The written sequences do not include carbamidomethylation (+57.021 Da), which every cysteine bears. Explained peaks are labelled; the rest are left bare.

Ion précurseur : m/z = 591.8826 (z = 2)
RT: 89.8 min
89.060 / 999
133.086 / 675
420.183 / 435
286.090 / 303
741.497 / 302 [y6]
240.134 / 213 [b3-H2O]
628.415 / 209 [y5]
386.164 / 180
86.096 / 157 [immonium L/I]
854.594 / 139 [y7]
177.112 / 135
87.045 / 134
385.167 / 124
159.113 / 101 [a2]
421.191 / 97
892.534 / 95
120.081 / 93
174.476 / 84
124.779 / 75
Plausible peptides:
1. VSAAILLNLLR, 0.90
Modified residues: none; Chemical formula: C54H99N15O14; Theoretical neutral mass: 1181.7496 Da; Matched intensity: 25%; Backbone bonds with an ion: 3 of 10; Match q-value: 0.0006; Protein's organism: Streptococcus pneumoniae; Observed mass: 1181.751 Da

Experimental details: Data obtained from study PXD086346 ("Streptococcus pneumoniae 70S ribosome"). Sample origin: Streptococcus pneumoniae TIGR4. Sample conditions: strain: TIGR4; material: purified 70S ribosome; genotype: wild type; extract: in-gel trypsin digest, three gel slices. Enzyme: trypsin. Acquisition instrument: Q Exactive HF.